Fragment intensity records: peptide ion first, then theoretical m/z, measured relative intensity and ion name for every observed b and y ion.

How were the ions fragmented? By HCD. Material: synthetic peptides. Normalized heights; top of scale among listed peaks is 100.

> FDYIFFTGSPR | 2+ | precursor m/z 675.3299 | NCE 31
811.4097=100.0 <y7>
664.3413=98.4 <y6>
426.1660=52.8 <b3>
517.2729=44.9 <y5>
263.1026=35.8 <b2>
924.4938=24.7 <y8>
416.2252=13.9 <y4>
1087.5571=8.7 <y9>
539.2500=7.4 <b4>
175.1190=7.1 <y1>
272.1717=6.3 <y2>
1202.5841=3.8 <y10>
686.3184=2.6 <b5>
359.2037=2.6 <y3>
462.7505=1.9 <y8 2+>

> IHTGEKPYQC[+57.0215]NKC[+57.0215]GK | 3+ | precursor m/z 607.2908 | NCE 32
251.1503=100.0 <b2>
785.3610=91.3 <y13 2+>
1154.5082=34.2 <y9>
364.1649=25.4 <y3>
147.1128=17.7 <y1>
577.7577=16.8 <y9 2+>
734.8372=15.7 <y12 2+>
607.7848=15.0 <b10 2+>
204.1343=13.9 <y2>
808.8690=13.5 <b13 2+>
766.3334=12.2 <y6>
837.3798=12.0 <b14 2+>
894.3920=10.4 <y7>
641.8052=9.6 <y10 2+>
352.1979=8.7 <b3>

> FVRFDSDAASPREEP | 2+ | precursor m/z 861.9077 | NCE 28
804.3761=100.0 <b14 2+>
856.4159=89.9 <y8>
867.3995=83.5 <b7>
665.3406=60.2 <b5>
1058.4749=58.2 <y10>
1096.5059=22.0 <b10>
739.8548=21.5 <b13 2+>
675.3335=19.5 <b12 2+>
1320.5702=17.0 <y12>
627.3097=16.3 <y5>
116.0706=5.9 <y1>

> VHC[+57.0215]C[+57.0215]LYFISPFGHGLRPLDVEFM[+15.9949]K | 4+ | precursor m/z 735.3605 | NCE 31
833.3433=100.0 <b6>
670.2800=65.5 <b5>
879.9534=58.5 <y15 2+>
237.1346=57.1 <b2>
923.4694=46.1 <y16 2+>
147.1128=41.7 <y1>
586.9714=40.5 <y15 3+>
557.1959=28.7 <b4>
757.8928=27.0 <y13 2+>
294.1482=25.8 <y2>
441.2166=21.6 <y3>
615.9821=21.6 <y16 3+>
397.1653=21.2 <b3>
831.4271=20.4 <y14 2+>
669.3276=18.6 <y5>
660.8527=17.9 <y11 2+>
729.3821=14.7 <y12 2+>
417.1753=10.8 <b6 2+>
490.7095=9.9 <b7 2+>
980.0115=9.3 <y17 2+>
994.4914=9.1 <y8>
1053.5457=8.6 <y18 2+>
1093.4957=7.9 <b8>
335.6436=7.6 <b5 2+>
554.6205=7.4 <y14 3+>
1191.6194=6.9 <y20 2+>
1320.6980=6.2 <y11>
570.2592=5.4 <y4>
681.3344=3.9 <b17 3+>
486.5905=3.7 <y12 3+>

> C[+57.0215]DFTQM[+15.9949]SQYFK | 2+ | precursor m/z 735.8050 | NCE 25
276.0649=100.0 <b2>
1048.4768=66.8 <y8>
423.1333=57.5 <b3>
947.4291=51.4 <y7>
1195.5452=48.0 <y9>
672.3351=47.5 <y5>
819.3705=45.1 <y6>
294.1812=44.3 <y2>
457.2445=36.5 <y3>
147.1128=31.4 <y1>
598.2762=23.2 <y9 2+>
524.1810=18.7 <b4>
799.2750=10.1 <b6>
585.3031=8.6 <y4>
1014.3655=8.5 <b8>
524.7421=8.1 <y8 2+>
1177.4288=6.3 <b9>
652.2396=5.9 <b5>
1324.4973=5.6 <b10>
1310.5721=5.5 <y10>